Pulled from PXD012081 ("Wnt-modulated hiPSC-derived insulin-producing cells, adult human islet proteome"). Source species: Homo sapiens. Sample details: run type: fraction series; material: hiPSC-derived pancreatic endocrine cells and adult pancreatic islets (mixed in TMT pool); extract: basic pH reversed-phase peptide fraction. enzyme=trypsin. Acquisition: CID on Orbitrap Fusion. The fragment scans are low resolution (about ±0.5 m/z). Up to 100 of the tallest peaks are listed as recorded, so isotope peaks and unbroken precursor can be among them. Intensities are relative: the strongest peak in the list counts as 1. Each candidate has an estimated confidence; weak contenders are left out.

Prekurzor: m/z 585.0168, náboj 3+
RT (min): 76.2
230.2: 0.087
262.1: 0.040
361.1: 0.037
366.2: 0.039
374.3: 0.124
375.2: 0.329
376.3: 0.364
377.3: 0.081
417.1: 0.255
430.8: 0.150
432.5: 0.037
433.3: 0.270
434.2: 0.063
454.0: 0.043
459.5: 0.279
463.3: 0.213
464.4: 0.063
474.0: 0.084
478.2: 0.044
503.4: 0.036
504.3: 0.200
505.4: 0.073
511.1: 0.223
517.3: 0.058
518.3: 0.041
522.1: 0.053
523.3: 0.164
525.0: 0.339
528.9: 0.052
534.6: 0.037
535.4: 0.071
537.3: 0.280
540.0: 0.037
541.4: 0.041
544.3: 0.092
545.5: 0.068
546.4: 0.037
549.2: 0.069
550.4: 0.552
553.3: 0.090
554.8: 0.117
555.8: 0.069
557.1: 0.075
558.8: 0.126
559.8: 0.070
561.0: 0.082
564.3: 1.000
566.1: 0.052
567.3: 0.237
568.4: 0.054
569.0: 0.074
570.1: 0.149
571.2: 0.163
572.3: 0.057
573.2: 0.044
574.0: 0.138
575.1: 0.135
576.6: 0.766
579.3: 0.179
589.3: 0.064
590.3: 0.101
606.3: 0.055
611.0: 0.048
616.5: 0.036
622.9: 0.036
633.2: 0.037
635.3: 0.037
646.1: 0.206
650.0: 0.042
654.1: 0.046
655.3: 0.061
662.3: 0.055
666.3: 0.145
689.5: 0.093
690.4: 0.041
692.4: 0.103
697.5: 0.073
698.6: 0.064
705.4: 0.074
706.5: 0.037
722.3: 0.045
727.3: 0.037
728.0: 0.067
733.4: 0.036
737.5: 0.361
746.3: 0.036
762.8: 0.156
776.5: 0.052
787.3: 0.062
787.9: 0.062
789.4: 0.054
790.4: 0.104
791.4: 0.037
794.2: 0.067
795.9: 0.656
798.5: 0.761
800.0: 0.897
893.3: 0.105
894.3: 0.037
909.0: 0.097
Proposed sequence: (+229.16)-K(+229.16)C(+57.02)IGMELSK(+229.16) - very strong
Molecular formula: C68[13C]12H140N15[15N]3O20S2 | Intensity explained: 21% | Cleavages seen: 7 of 8 | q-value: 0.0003 | Order not fixed by the main ion series: K1-C2
Fragment ions: 374.3 b2++, 376.3 y1, 377.3 y1 M+1, 430.8 b3++, 459.5 b4++, 463.3 y2, 464.4 y2 M+1, 525.0 b5++, 576.6 y3, 579.3 precursor-H2O+++, 646.1 b7++, 689.5 b8++, 705.4 y4, 706.5 y4 M+1